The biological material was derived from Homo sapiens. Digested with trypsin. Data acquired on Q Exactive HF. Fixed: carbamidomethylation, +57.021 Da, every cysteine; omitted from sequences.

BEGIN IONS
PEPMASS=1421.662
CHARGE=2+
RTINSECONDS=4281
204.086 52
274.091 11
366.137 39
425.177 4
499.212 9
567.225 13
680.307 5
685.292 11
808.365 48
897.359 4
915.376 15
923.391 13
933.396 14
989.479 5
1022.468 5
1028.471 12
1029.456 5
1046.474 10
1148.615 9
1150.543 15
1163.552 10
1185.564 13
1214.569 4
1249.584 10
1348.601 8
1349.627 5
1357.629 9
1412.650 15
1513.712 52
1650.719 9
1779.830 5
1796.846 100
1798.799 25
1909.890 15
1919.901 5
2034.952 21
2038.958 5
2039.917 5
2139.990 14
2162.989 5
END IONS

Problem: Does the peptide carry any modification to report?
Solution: Yes, namely deamidation on Q4.

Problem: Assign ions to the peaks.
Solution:
mz,ion
499.212,b6-H2O
567.225,y4
680.307,y5
685.292,b7-H2O
808.365,y7
915.376,b9-H2O
923.391,y8
933.396,b9
1022.468,y9
1028.471,b10-H2O
1029.456,b10-NH3
1046.474,b10
1150.543,y10
1163.552,y19++
1249.584,y21++
1348.601,b24++
1349.627,y23++
1412.650,precursor-H2O++
1513.712,y13
1779.830,y15-NH3
1796.846,y15
1909.890,y16
1919.901,b17
2034.952,b18
2038.958,y17
2139.990,y18
2162.989,b20

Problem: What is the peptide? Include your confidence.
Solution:
1. SGAQ(+0.98)ATWTELPWPHEKVDGALCMEK | highly likely, 95%

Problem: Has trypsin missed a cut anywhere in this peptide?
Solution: The number of missed sites is 1: after K16.